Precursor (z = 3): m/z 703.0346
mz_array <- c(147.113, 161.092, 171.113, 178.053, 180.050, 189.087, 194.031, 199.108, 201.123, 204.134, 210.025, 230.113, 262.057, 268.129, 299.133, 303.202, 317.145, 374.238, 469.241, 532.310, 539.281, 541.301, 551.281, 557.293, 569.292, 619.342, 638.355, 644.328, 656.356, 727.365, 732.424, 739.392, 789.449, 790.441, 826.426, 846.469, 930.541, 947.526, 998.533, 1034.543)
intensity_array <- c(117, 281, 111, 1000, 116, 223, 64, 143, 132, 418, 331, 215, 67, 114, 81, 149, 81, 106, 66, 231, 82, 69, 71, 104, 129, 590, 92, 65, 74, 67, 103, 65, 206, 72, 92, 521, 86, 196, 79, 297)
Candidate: TSPTSLGTVTQSTGGISGTAVGK
Estimated confidence: 0.99
Precursor error: +0.7 ppm | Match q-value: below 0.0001 | Protein match: Uncharacterized protein (LtaPh_1708400, A0A640KF08) | Protein's organism: Leishmania tarentolae | Order taken from the database: T1-S2, P3-G7, T8-Q11, G18-T19
Interpreted peaks: 619.342 [y7] | 846.469 [y10] | 204.134 [y2] | 1034.543 [y12] | 161.092 [a2] | 532.310 [y6] | 189.087 [b2] | 230.113 [internal-TQ] | 789.449 [y9] | 947.526 [y11] | 303.202 [y3] | 199.108 [internal-PT] | 201.123 [internal-SL] | 569.292 [b6-H2O] | 147.113 [y1] | 268.129 [b3-H2O] | 171.113 [internal-LG] | 374.238 [y4] | 557.293 [internal-PTSLGT] | 732.424 [y8] | 826.426 [b9-H2O] | 299.133 [internal-TQS-H2O] | 317.145 [internal-TQS] | 727.365 [b8-H2O] | 644.328 [b7]

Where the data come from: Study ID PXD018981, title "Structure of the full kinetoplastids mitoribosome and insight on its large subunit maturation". The study's record names Leishmania tarentolae and Trypanosoma cruzi cruzi. Peptides were generated by digestion with trypsin. Measured on Q Exactive (HCD).